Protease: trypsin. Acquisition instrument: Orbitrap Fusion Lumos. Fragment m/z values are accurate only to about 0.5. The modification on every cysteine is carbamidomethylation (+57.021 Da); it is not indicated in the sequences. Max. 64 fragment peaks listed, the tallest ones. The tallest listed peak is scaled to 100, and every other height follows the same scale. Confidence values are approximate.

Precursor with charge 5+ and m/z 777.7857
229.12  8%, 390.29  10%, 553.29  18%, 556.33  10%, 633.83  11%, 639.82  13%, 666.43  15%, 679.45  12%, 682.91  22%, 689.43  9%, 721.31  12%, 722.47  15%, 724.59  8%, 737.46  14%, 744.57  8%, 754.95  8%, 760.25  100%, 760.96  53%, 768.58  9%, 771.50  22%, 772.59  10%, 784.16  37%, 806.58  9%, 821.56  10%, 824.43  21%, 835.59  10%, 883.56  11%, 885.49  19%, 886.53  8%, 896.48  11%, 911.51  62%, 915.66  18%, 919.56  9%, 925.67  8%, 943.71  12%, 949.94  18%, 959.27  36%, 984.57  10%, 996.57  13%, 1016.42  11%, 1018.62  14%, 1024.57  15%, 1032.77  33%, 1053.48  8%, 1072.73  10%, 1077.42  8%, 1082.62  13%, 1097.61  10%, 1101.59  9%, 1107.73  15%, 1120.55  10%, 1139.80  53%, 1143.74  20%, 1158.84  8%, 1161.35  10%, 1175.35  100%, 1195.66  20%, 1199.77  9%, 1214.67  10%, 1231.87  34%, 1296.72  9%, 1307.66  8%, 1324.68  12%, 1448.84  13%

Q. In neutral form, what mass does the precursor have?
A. (m/z − 1.00728) × 5 = 3883.892 Da.

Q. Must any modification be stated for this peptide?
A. Modified: yes (oxidation on M2).

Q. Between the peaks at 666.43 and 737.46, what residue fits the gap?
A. Gap 71.03: alanine (A), residue mass 71.04.

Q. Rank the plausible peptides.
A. VM(ox)IDKVHAAAEDRTFESFVDAIVEGNLSSAIYGDAK, 99%

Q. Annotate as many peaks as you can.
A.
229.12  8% b2-18, 390.29  10% y4, 553.29  18% y5, 556.33  10% ?, 633.83  11% ?, 639.82  13% ?, 666.43  15% y6, 679.45  12% ?, 682.91  22% ?, 689.43  9% ?, 721.31  12% ?, 722.47  15% ?, 724.59  8% ?, 737.46  14% y7, 744.57  8% ?, 754.95  8% ?, 760.25  100% b20^3, 760.96  53% ?, 768.58  9% ?, 771.50  22% ?, 772.59  10% ?, 784.16  37% b21^3, 806.58  9% ?, 821.56  10% b7-18 or b22^3, 824.43  21% y8, 835.59  10% ?, 883.56  11% ?, 885.49  19% ?, 886.53  8% ?, 896.48  11% ?, 911.51  62% y9, 915.66  18% b16^2, 919.56  9% ?, 925.67  8% ?, 943.71  12% ?, 949.94  18% ?, 959.27  36% b17^2, 984.57  10% ?, 996.57  13% ?, 1016.42  11% y29^3, 1018.62  14% ?, 1024.57  15% y10, 1032.77  33% b18^2, 1053.48  8% ?, 1072.73  10% ?, 1077.42  8% ?, 1082.62  13% ?, 1097.61  10% ?, 1101.59  9% ?, 1107.73  15% ?, 1120.55  10% ?, 1139.80  53% b20^2, 1143.74  20% ?, 1158.84  8% ?, 1161.35  10% ?, 1175.35  100% b21^2, 1195.66  20% y12, 1199.77  9% ?, 1214.67  10% ?, 1231.87  34% b22^2, 1296.72  9% b12, 1307.66  8% y13-17, 1324.68  12% y13, 1448.84  13% ?